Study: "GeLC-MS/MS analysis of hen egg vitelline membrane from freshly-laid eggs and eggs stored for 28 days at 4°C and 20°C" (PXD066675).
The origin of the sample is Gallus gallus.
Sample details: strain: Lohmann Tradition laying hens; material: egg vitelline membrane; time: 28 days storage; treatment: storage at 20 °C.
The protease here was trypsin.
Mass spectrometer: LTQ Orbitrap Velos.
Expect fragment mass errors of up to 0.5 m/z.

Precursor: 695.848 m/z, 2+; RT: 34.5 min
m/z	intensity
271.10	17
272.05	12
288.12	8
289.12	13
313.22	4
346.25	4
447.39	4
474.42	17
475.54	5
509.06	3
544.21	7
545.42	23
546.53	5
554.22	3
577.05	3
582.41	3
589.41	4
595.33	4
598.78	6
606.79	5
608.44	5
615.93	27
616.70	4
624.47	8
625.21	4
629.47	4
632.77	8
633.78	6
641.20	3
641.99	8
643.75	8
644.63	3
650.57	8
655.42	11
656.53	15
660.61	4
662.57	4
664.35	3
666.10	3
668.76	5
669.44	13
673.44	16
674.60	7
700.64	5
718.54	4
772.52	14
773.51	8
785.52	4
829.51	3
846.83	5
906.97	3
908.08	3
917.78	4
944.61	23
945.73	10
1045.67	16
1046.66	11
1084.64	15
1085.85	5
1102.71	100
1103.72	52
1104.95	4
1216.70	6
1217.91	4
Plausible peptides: {"C(+57.02)KGTD(+57.02)VQAWIR": "fairly high"}
Modified residues: carbamidomethylation on C1 and carbamidomethylation on D5
Intensity explained: 69%
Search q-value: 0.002
Source protein: Lysozyme C (LYZ, P00698)
Organism: Gallus gallus
Residues whose order the peaks leave open: none
Matched peaks: 271.10 -> b2-H2O | 288.12 -> y2 | 289.12 -> b2 | 346.25 -> b3 | 447.39 -> b4 | 474.42 -> y3 | 475.54 -> y3+i | 545.42 -> y4 | 546.53 -> y4+i | 615.93 -> y10²⁺ | 655.42 -> y5-H2O | 656.53 -> y5-NH3 | 673.44 -> y5 | 674.60 -> y5+i | 718.54 -> b6 | 772.52 -> y6 | 773.51 -> y6+i | 829.51 -> b7-NH3 | 944.61 -> y7 | 945.73 -> y7+i | 1045.67 -> y8 | 1046.66 -> y8+i | 1084.64 -> y9-H2O | 1102.71 -> y9 | 1103.72 -> y9+i | 1216.70 -> b10